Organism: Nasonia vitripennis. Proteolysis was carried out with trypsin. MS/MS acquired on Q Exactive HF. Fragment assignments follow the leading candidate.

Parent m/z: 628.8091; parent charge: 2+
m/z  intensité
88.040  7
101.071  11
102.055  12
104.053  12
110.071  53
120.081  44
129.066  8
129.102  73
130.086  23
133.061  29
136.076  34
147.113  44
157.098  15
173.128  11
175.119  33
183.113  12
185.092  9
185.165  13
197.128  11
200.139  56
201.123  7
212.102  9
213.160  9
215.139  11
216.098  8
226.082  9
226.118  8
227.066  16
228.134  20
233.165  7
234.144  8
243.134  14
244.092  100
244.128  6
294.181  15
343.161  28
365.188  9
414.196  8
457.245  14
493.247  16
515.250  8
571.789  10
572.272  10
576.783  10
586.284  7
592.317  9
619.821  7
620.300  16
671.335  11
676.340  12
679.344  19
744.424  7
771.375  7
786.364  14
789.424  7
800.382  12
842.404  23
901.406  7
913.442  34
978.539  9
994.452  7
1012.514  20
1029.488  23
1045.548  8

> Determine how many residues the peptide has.
Length: 10 residues.

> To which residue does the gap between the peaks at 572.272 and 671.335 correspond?
The gap equals 99.063 and corresponds to valine (V), which has a residue mass of 99.068.

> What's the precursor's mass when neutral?
1255.604 Da, calculated as (m/z − 1.00728) × 2.

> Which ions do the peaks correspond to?
147.113 y1+ | 294.181 y2+ | 457.245 y3+ | 572.272 y4+ | 671.335 y5+ | 786.364 y6+ | 1029.488 y8+ | 515.250 y8++ | 571.789 y9++ | 228.134 b2+ | 343.161 b3+ | 586.284 b5+ | 800.382 b7+ | 129.102 y1-H2O+ | 130.086 y1-NH3+ | 200.139 a2+ | 620.300 prec-NH3++ | 88.040 D immonium | 120.081 F immonium | 136.076 Y immonium

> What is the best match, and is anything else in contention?
NLDKDVDYFK (99%)
Likely interfering peptide: DQVAYSVGAMSK, 2+, precursor 628.30. Ions: 234.144 y2+ | 244.092 b2+ | 365.188 y3+ | 414.196 b4+ | 493.247 y5+ | 679.344 y7+ | 842.404 y8+ | 913.442 y9+ | 1012.514 y10+